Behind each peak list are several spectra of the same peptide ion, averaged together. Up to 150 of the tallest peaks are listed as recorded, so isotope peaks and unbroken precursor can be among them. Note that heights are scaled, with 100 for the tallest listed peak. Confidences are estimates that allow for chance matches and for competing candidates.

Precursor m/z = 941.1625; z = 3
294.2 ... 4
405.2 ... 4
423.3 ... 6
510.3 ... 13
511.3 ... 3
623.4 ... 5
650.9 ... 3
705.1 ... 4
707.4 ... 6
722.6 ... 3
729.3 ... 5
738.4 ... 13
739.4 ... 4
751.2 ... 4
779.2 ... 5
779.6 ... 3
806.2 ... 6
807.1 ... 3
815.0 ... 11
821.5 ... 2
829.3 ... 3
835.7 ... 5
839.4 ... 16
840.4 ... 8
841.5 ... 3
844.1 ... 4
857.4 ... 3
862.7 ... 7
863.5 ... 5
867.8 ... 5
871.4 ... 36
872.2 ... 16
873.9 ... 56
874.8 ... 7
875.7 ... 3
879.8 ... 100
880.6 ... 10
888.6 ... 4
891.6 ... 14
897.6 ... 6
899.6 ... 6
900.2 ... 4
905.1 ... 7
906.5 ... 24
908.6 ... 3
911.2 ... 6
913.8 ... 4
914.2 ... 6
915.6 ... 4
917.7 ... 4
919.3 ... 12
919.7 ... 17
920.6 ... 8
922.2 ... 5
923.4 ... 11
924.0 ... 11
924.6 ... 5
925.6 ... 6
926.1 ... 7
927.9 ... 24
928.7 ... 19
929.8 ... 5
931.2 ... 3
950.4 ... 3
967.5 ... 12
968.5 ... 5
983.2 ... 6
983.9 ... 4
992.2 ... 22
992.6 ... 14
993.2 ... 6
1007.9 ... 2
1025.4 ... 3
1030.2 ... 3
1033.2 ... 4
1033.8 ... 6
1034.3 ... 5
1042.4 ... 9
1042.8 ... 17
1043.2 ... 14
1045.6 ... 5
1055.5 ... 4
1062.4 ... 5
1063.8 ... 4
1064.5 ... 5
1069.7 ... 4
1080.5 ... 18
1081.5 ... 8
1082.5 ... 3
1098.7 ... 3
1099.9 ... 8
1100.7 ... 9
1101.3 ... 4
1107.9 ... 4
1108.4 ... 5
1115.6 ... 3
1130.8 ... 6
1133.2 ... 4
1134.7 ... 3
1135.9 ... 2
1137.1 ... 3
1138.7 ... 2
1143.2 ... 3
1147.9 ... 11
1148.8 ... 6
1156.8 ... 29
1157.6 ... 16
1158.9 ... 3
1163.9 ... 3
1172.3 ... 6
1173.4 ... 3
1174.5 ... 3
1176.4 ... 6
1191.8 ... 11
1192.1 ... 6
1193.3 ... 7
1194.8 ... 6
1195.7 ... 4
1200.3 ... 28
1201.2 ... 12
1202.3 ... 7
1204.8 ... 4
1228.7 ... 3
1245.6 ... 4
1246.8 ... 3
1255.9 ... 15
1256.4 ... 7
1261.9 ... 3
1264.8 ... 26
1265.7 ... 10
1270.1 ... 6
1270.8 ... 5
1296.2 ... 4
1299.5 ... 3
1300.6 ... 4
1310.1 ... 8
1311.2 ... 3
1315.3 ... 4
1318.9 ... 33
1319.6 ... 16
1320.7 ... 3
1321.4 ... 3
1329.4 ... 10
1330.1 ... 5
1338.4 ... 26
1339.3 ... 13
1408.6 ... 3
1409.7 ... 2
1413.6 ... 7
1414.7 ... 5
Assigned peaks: {"294.2": "y2", "510.3": "y4", "623.4": "y5", "738.4": "y6", "839.4": "y7", "967.5": "y8", "1080.5": "y9", "1318.9": "y25++", "879.8": "y25+++", "1300.6": "b14", "871.4": "b18++", "927.9": "b19++", "992.2": "b20++", "1042.8": "b21++", "1156.8": "b23++", "1200.3": "b24++", "1264.8": "b25++", "1338.4": "b26++", "919.3": "b19-H2O++", "1147.9": "b23-H2O++", "1255.9": "b25-H2O++", "1329.4": "b26-H2O++", "815.0": "b17++ or y23+++", "511.3": "y4 iso1", "739.4": "y6 iso1", "840.4": "y7 iso1", "968.5": "y8 iso1", "1081.5": "y9 iso1"}
Suggested sequence: NAPPAVAAAVTHEAISQLLQTDLSEFK
Confidence: 0.99
Modifications: none; Chemical formula: C125H201N33O41; Matched intensity: 40%; From protein: Protein phosphatase 1F (Ppm1f, Q9WVR7); Stretches of unproven order: N1-A2, P3-A14, I15-L18

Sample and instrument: The sample under study is from Rattus norvegicus. Fragmentation: CID. Fragment masses are of low resolution, good to about 0.5 m/z.